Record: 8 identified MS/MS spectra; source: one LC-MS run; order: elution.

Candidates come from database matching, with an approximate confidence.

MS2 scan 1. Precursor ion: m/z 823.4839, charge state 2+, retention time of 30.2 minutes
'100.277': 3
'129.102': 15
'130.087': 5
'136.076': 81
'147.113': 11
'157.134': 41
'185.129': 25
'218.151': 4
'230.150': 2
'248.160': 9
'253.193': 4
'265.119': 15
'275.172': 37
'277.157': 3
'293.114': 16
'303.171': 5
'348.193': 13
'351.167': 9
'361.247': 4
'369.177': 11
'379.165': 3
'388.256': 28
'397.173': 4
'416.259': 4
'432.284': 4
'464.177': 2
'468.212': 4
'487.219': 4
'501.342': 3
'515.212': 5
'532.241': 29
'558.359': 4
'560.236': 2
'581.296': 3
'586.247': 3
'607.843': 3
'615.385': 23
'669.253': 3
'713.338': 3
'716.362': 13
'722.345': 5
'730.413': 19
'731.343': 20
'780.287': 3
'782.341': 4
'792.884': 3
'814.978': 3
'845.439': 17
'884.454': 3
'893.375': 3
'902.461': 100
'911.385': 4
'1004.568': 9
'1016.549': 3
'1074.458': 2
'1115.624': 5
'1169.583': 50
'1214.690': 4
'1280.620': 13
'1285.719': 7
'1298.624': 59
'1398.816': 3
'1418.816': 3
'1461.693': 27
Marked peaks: {"129.102": "y1-H2O", "147.113": "y1", "248.160": "y2", "1004.568": "y10", "1285.719": "b13", "130.087": "y1-NH3", "1115.624": "b11", "1214.690": "b12", "432.284": "y4", "361.247": "y3", "1398.816": "b14", "1016.549": "b10", "814.978": "precursor-NH3^2+", "1418.816": "y14", "607.843": "b12^2+", "230.150": "y2-H2O"}
Plausible peptides:
1) KVGPFLTSADVVAITK (90%)
Calculated mass: 1644.9451 Da; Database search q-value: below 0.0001; Taxon: Methanococcus maripaludis; Order taken from the database: K1-V2, G3-L6, T7-D10

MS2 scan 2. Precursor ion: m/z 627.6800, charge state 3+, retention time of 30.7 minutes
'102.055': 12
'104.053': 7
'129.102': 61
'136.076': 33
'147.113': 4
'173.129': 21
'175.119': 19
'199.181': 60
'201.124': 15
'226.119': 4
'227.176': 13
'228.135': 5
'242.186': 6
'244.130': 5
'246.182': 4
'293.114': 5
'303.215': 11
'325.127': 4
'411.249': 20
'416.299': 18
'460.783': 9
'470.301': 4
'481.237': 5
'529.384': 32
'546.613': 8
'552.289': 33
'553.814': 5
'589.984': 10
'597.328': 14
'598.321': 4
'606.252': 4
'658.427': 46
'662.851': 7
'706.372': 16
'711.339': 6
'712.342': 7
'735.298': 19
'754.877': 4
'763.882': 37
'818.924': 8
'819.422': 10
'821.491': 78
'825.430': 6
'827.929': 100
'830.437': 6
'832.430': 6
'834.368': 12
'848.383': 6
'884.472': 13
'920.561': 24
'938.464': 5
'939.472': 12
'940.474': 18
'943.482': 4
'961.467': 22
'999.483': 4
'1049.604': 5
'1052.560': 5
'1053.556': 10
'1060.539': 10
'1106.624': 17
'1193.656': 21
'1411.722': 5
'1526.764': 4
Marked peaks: {"827.929": "y14^2+", "821.491": "y6", "199.181": "a2", "658.427": "y5", "763.882": "y13^2+", "136.076": "immonium Y", "552.289": "y14^3+", "529.384": "y4", "920.561": "y7", "961.467": "b9", "1193.656": "y10", "411.249": "y6^2+", "175.119": "y1", "416.299": "y3", "1106.624": "y9", "706.372": "y12^2+", "597.328": "y10^2+", "227.176": "b2", "884.472": "y15^2+", "102.055": "immonium E", "303.215": "y2", "819.422": "y14-NH3^2+", "1060.539": "b10", "589.984": "y15^3+", "460.783": "y7^2+", "818.924": "y14-H2O^2+", "104.053": "immonium M", "662.851": "y11^2+", "832.430": "b8", "242.186": "int(IK)", "244.130": "int(KD)", "1049.604": "y8", "481.237": "b9^2+", "1411.722": "y12", "553.814": "y9^2+", "293.114": "int(YE)", "754.877": "y13-H2O^2+", "1526.764": "y13", "470.301": "b4"}
Plausible peptides:
1) IIKDSMSGEVYELLKR (99%)
Calculated mass: 1880.0077 Da; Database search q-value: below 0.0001; Taxon: Methanococcus maripaludis; Order taken from the database: none

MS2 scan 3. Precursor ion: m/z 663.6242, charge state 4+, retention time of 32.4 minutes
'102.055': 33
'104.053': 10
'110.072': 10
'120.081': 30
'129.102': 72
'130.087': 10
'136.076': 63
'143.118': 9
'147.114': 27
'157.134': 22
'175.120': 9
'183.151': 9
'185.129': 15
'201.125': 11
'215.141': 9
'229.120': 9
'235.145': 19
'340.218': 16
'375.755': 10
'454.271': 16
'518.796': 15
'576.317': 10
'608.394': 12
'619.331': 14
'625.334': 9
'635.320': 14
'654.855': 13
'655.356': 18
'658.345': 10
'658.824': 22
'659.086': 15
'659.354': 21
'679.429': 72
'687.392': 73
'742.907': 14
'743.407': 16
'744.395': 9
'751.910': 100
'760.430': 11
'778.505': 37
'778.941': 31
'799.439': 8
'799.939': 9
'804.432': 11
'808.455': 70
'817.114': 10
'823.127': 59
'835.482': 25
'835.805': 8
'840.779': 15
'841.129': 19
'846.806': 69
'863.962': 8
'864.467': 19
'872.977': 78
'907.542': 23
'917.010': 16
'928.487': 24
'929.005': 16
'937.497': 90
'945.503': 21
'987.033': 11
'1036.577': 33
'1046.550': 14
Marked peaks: {"751.910": "y12^2+", "937.497": "y15^2+", "872.977": "y14^2+", "687.392": "y11^2+", "129.102": "y1-H2O", "679.429": "b7", "808.455": "y13^2+", "846.806": "y22^3+", "823.127": "y21^3+", "778.505": "b8", "102.055": "immonium E", "1036.577": "b10", "147.114": "y1", "928.487": "y15-H2O^2+", "907.542": "b9", "157.134": "a2", "864.467": "y14-NH3^2+", "743.407": "y12-NH3^2+", "340.218": "b7^2+", "454.271": "b9^2+", "185.129": "b2", "518.796": "b10^2+", "742.907": "y12-H2O^2+", "608.394": "b6", "987.033": "y16^2+", "201.125": "int(VE-CO)", "130.087": "y1-NH3", "104.053": "immonium M", "799.939": "y13-NH3^2+", "625.334": "y15^3+", "229.120": "int(VE)"}
Plausible peptides:
1) LAGRPIAVEELEGMEREINRIKK (90%)
Calculated mass: 2650.4589 Da; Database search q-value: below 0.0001; Taxon: Methanococcus maripaludis; Order taken from the database: G3-I6, G13-K22

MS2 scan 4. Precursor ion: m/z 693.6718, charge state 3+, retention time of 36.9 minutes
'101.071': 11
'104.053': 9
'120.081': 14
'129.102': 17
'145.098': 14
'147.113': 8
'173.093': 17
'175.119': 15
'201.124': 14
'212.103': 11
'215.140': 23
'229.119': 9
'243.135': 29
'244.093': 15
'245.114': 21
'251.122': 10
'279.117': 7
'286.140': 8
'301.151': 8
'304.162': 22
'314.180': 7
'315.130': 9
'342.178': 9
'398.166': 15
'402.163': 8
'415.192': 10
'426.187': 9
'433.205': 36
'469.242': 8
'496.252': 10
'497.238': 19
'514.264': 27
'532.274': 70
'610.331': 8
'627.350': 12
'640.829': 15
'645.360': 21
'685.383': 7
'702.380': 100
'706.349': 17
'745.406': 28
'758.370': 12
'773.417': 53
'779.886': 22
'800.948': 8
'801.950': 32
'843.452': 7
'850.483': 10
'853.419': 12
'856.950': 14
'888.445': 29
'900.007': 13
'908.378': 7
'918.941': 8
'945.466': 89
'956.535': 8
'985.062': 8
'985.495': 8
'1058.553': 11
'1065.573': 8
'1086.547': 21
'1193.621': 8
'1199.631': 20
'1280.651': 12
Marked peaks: {"243.135": "b2", "215.140": "a2", "779.886": "y15^2+", "129.102": "y1-H2O", "706.349": "y14^2+", "640.829": "y13^2+", "120.081": "immonium F", "1280.651": "y13", "853.419": "y16^2+", "104.053": "immonium M", "918.941": "y17^2+", "147.113": "y1", "1193.621": "y12"}
Plausible peptides:
1) LEMFFMSGADAGKFTEAVK (90%)
Calculated mass: 2077.9853 Da; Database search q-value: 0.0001; Taxon: Methanococcus maripaludis; Order taken from the database: L1-E2, G8-V18
Probably mixed in: ATGANVITNIKDLSAQDLGDAGLVEER (4+), giving b2 173.093, y1 175.119, b4 301.151, y2 304.162, b5 415.192, y3 433.205, b6 514.264, y4 532.274, b7 627.350, y5 645.360, y6 702.380, y7 773.417, y8 888.445, y9 945.466, y10 1058.553

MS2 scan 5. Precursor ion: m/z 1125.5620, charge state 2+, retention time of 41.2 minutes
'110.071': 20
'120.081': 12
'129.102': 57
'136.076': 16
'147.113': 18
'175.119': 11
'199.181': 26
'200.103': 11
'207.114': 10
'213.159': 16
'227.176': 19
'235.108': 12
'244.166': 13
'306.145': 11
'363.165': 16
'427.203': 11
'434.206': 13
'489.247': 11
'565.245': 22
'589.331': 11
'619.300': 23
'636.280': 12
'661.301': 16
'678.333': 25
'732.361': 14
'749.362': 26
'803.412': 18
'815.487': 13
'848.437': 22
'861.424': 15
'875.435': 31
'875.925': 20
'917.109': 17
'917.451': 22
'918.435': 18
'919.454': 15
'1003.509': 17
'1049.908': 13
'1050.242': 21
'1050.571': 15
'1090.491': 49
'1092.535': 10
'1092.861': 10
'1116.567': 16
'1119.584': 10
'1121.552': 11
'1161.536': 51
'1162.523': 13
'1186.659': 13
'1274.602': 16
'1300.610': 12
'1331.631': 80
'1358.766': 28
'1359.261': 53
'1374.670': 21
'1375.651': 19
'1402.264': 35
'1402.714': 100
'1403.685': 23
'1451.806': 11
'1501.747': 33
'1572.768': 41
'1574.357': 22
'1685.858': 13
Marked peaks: {"1331.631": "y13", "129.102": "y1-H2O", "1161.536": "y11", "1090.491": "y10", "1572.768": "y16", "1501.747": "y15", "749.362": "b7", "678.333": "b6", "619.300": "y5", "848.437": "b8", "565.245": "b5", "918.435": "y8", "147.113": "y1", "803.412": "y7", "1274.602": "y12", "136.076": "immonium Y", "661.301": "b6-NH3", "363.165": "int(YAQ)", "1116.567": "precursor-H2O^2+", "919.454": "b9", "434.206": "b4", "1685.858": "y17", "235.108": "b2", "306.145": "b3", "200.103": "int(AQ)", "207.114": "a2"}
Plausible peptides:
1) AYAQMIAVAGLAGDDALDEDLK (99%)
Calculated mass: 2249.0886 Da; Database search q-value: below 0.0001; Taxon: Methanococcus maripaludis; Order taken from the database: A1-Y2, G13-D14, A16-L17, D18-L21

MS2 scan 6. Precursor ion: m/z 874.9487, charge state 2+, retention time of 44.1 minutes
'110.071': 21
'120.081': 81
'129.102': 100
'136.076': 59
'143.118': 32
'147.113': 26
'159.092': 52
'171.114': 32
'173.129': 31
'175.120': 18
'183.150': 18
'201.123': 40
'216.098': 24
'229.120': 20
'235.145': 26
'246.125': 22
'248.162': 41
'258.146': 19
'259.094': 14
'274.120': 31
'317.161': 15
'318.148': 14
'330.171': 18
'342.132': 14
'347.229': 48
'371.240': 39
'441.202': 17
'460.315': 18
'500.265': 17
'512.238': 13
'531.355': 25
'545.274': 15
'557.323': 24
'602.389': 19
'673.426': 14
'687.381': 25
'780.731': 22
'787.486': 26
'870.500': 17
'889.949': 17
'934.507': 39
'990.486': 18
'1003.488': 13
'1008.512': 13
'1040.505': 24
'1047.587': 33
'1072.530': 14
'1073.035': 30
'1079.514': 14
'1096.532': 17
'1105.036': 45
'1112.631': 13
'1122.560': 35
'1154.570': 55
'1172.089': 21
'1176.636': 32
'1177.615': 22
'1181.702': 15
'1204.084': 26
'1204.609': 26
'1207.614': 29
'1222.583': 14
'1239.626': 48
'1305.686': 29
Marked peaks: {"129.102": "y1-H2O", "159.092": "immonium W", "347.229": "y3", "248.162": "y2", "934.507": "y9", "1047.587": "y10", "171.114": "b2", "143.118": "a2", "1176.636": "y11", "1305.686": "y12", "147.113": "y1", "531.355": "y5", "258.146": "b3", "602.389": "y6", "460.315": "y4", "673.426": "y7", "1112.631": "y11-CH4SO"}
Plausible peptides:
1) GISWEELM[+15.9949]NAAAIVTK (99%)
Calculated mass: 1747.8815 Da; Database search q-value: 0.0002; Taxon: Methanococcus maripaludis; Order taken from the database: G1-I2, M8-N9

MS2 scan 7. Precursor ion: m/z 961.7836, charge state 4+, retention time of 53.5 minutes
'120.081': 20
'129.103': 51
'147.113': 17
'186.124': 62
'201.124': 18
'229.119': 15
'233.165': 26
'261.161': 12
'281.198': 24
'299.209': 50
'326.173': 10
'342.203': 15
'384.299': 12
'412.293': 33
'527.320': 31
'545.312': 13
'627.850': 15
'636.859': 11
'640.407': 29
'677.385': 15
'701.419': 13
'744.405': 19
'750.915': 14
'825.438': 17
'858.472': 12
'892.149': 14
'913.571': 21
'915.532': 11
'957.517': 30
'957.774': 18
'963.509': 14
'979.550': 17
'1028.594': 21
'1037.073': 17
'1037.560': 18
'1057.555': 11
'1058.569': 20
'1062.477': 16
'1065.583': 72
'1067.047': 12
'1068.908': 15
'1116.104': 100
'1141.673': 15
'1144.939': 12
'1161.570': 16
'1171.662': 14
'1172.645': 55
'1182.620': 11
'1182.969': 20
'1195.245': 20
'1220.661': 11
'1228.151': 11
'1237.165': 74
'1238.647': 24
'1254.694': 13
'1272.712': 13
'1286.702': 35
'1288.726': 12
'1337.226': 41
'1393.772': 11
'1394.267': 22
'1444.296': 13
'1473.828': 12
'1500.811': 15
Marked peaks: {"1116.104": "y20^2+", "1237.165": "y22^2+", "1065.583": "y19^2+", "186.124": "b2", "1172.645": "y21^2+", "129.103": "y1-H2O", "299.209": "b3", "1337.226": "y24^2+", "1286.702": "y23^2+", "412.293": "b4", "527.320": "b5", "957.517": "b9", "640.407": "b6", "233.165": "int(FL-CO)", "281.198": "b3-H2O", "1394.267": "y25^2+ 13C", "913.571": "y8", "1028.594": "y9", "120.081": "immonium F", "1058.569": "b10", "744.405": "y20^3+", "201.124": "int(LS)", "979.550": "y17^2+", "147.113": "y1", "1037.073": "y18^2+", "1068.908": "y29^3+", "677.385": "b13-H2O^2+", "1500.811": "b14", "627.850": "b12-H2O^2+", "1141.673": "y10", "342.203": "int(IID)", "229.119": "int(ID)", "1171.662": "b11", "750.915": "b14^2+", "1272.712": "b12", "1444.296": "y26^2+", "701.419": "y6", "1254.694": "b12-H2O", "545.312": "y5", "261.161": "int(FL)", "384.299": "a4", "1473.828": "y13", "1144.939": "y31^3+", "1182.620": "y32^3+", "1393.772": "y25^2+", "636.859": "b12^2+", "1228.151": "y22-H2O^2+"}
Plausible peptides:
1) GKIIDLSTETLTVEITGDEQKVNAFLDLVRPMGIK (99%)
Calculated mass: 3843.0703 Da; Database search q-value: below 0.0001; Taxon: Methanococcus maripaludis; Order taken from the database: G1-K2, S7-E9, E19-V22, N23-F25, L28-V29, P31-I34

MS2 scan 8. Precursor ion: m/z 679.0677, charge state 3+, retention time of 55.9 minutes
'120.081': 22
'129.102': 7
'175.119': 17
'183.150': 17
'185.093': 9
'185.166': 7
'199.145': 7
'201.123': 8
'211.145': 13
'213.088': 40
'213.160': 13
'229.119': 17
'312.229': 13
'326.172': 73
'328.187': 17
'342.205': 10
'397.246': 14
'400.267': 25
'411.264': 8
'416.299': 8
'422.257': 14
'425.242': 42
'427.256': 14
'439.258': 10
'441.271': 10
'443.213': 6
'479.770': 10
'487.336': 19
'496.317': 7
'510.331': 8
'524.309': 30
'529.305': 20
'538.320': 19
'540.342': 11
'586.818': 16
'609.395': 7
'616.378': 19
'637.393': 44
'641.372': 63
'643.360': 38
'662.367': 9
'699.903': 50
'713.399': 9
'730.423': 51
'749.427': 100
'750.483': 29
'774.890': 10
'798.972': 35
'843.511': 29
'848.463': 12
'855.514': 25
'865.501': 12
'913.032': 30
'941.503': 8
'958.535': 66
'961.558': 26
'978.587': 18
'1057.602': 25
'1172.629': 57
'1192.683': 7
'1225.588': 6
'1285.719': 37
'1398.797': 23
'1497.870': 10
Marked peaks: {"326.172": "b3", "958.535": "y8", "641.372": "y17^3+", "1172.629": "y10", "730.423": "y6", "699.903": "y12^2+", "637.393": "b6", "425.242": "int(PDLV)", "213.088": "int(PD)", "643.360": "y11^2+", "1285.719": "y11", "798.972": "y14^2+", "524.309": "int(PDLVV)", "913.032": "y16^2+", "843.511": "y7", "750.483": "b7", "961.558": "y17^2+", "1057.602": "y9", "855.514": "y15^2+", "1398.797": "y12", "529.305": "y9^2+", "487.336": "y4", "538.320": "b5", "616.378": "y5", "978.587": "b9", "328.187": "int(DLV)", "229.119": "int(DL)", "175.119": "y1", "183.150": "a2", "586.818": "y10^2+", "422.257": "y7^2+", "427.256": "int(DLVV)", "312.229": "int(LVV)", "211.145": "b2", "213.160": "int(LV)", "439.258": "b4", "342.205": "int(LLD)", "479.770": "y8^2+", "1497.870": "y13", "441.271": "int(VLLD)", "185.093": "int(PD-CO)", "713.399": "y6-NH3", "510.331": "a5", "416.299": "y3", "411.264": "a4", "201.123": "int(DL-CO)", "941.503": "y8-NH3", "1192.683": "b11", "185.166": "int(LV-CO)", "199.145": "int(VV)", "609.395": "a6", "443.213": "int(LDVD)"}
Plausible peptides:
1) IPDLVVLLDVDLNEALKR (99%)
Calculated mass: 2034.1725 Da; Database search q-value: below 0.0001; Taxon: Methanococcus maripaludis; Order taken from the database: L16-K17

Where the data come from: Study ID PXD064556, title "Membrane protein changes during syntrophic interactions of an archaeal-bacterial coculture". The study's record names Nitratidesulfovibrio vulgaris str. Hildenborough and Methanococcus maripaludis S2. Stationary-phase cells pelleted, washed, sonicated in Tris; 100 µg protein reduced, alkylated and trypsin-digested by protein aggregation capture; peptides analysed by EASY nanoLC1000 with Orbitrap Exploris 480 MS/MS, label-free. Conditions of this sample: treatment: monoculture; material: whole cells; medium: CCMA medium, anaerobic, 37 °C; time: stationary phase. Enzyme used for proteolysis: trypsin. The measurements used Orbitrap Exploris 480 as the mass spectrometer and HCD for fragmentation.